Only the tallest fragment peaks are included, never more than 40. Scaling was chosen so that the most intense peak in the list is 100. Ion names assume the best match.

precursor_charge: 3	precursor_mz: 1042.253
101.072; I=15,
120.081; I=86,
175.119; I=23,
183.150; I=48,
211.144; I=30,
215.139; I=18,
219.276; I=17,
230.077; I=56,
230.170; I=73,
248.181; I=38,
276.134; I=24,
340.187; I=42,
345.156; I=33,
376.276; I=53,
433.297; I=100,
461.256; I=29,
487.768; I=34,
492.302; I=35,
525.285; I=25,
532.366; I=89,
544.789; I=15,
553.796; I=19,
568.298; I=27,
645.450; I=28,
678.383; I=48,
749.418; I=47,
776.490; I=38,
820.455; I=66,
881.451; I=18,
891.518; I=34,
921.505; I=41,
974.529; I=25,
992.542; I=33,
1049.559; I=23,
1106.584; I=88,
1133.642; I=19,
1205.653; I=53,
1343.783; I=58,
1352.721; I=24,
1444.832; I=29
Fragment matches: y1 +K(+229.16) 376.276, y2 +G 433.297, y3 +V 532.366, y4 +I 645.450, y5 +M 776.490, y6 +D 891.518, y8 +EI 1133.642, y10 +PI 1343.783, y11 +T 1444.832, b2 +(+229.16)-YV 492.302, b3 +W 678.383, b4 +A 749.418, b5 +A 820.455, b6 +T 921.505, b7 +A 992.542, b8 +G 1049.559, b9 +G 1106.584, b10 +V 1205.653, b11 +F 1352.721, b7-18 974.529, internal PI-28 183.150, internal PI 211.144, internal IT 215.139, internal FQ 276.134, internal PIE 340.187, internal PIEID 568.298, imm. Q 101.072, imm. F 120.081, cleaved tag 230.170
Putative peptide: (+229.16)-YVWAATAGGVFQSITPIEIDMIVGK(+229.16)
Assignment confidence: very likely, 90%
Also possible: none
PTMs: a TMT 6/10/11-plex tag on the N-terminus and a TMT 6/10/11-plex tag on K25
Elemental formula: C140[13C]8H232N30[15N]2O39S
Bonds covered: 19 of 24
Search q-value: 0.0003
From protein: Profilin-2 (PFN2, P35080)
Location: 30-54
Organism: Homo sapiens
Precursor neutral mass: 3123.737 Da

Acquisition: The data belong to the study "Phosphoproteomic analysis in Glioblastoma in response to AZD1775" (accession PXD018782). The sample was prepared from Homo sapiens. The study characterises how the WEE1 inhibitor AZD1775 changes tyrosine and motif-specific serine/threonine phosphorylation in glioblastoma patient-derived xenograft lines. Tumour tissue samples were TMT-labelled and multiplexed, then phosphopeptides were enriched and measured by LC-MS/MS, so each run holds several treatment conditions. The proteins underwent trypsin digestion. Fragmented using HCD.